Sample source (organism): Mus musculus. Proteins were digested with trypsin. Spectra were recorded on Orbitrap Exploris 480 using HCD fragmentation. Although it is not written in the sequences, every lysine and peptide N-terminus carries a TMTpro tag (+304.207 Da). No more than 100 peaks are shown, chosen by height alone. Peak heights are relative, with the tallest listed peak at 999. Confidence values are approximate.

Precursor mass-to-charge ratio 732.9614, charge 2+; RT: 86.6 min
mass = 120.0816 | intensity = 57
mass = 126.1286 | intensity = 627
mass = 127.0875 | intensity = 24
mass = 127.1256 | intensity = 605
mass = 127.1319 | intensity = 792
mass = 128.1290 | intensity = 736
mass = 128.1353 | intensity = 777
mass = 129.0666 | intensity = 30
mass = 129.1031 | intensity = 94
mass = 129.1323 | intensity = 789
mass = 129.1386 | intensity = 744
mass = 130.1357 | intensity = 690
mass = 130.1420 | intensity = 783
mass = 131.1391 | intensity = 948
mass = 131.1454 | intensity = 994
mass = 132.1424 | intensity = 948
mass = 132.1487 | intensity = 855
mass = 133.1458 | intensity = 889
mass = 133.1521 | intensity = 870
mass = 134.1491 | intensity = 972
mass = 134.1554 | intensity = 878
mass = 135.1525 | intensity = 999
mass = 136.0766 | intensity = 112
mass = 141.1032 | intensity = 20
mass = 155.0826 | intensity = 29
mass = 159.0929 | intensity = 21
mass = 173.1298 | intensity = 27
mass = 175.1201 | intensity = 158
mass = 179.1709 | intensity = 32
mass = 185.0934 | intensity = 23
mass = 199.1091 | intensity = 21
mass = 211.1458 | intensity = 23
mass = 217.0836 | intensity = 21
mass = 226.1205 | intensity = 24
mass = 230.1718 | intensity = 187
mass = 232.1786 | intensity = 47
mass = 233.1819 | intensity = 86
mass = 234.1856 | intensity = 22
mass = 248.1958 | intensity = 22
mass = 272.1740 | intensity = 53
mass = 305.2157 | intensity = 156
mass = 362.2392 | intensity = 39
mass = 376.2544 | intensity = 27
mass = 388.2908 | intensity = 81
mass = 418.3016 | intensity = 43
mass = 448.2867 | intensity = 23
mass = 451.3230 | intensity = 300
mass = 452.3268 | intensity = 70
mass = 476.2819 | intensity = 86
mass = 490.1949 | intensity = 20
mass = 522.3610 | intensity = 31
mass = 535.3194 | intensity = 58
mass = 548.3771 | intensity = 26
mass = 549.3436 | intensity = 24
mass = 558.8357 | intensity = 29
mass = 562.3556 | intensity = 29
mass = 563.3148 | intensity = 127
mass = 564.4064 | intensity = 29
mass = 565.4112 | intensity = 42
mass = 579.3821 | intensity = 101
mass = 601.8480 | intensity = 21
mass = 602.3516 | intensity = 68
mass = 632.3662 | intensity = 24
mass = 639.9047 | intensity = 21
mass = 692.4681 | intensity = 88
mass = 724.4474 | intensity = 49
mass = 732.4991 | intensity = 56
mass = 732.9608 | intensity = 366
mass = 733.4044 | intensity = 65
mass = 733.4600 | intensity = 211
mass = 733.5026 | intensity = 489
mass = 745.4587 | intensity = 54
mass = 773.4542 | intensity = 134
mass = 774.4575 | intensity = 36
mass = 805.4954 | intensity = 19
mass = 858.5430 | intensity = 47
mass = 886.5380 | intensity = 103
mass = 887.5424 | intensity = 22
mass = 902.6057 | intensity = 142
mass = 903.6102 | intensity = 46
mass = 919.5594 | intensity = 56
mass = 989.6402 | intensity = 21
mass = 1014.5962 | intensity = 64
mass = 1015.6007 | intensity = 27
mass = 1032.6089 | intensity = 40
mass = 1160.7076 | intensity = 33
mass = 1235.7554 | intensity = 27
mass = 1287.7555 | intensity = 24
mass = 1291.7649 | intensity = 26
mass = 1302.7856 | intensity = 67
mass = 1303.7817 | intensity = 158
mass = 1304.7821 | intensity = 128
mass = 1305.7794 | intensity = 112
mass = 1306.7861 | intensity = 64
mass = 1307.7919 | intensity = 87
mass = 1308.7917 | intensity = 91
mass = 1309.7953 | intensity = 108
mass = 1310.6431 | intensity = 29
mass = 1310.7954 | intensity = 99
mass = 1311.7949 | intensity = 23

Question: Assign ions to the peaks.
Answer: 126.1286 tag reporter, 127.1256 tag reporter, 127.1319 tag reporter, 128.1290 tag reporter, 128.1353 tag reporter, 129.1323 tag reporter, 129.1386 tag reporter, 130.1357 tag reporter, 130.1420 tag reporter, 131.1391 tag reporter, 131.1454 tag reporter, 132.1424 tag reporter, 132.1487 tag reporter, 133.1458 tag reporter, 133.1521 tag reporter, 134.1491 tag reporter, 134.1554 tag reporter, 135.1525 tag reporter, 305.2157 tag ion, 362.2392 b1, 448.2867 a2, 451.3230 y1, 452.3268 y1 isotope, 476.2819 b2, 535.3194 a3, 562.3556 y2-17, 563.3148 b3, 579.3821 y2, 692.4681 y3, 724.4474 p-17(2+), 732.9608 p(2+), 733.4600 p(2+) isotope, 745.4587 a5, 773.4542 b5, 774.4575 b5 isotope, 858.5430 a6, 886.5380 b6, 887.5424 b6 isotope, 902.6057 y5, 903.6102 y5 isotope, 989.6402 y6, 1014.5962 b7, 1015.6007 b7 isotope

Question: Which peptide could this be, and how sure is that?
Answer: GNSPLLQK
Est. probability: 0.99